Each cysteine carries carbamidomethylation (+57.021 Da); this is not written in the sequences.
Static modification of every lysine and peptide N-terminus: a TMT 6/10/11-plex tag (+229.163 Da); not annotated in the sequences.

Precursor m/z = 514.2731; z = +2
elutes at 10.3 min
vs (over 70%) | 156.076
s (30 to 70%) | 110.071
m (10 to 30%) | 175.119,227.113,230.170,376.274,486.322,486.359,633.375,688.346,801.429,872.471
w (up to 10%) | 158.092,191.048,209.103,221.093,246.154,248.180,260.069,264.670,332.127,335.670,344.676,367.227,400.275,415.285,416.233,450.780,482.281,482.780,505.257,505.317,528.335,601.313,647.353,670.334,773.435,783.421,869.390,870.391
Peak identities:
156.076: y1 +H
227.113: y2 +A
416.233: b2 +AD
601.313: b4 +NA
688.346: b5 +S
801.429: b6 +L
872.471: b7 +A
209.103: y2-18
670.334: b5-18
783.421: b6-18
773.435: a6
110.071: H immonium
230.170: tag ion
Shortlist:
1) ADNASLAH (confidence 99%)
Formula: C40[13C]4H71N12[15N]O15
Monoisotopic mass: 1026.5297 Da
Specificity: one end was not made by the enzyme
Order not shown by the fragments: A1-D2, N3-A4

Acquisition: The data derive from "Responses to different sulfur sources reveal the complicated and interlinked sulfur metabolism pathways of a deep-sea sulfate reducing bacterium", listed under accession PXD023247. Species of origin: Oceanidesulfovibrio marinus. Conditions of this sample: run type: fraction series; strain: CS1; material: cells. Protein digestion was performed with trypsin. The instrument was Q Exactive Plus, and the fragmentation method was HCD.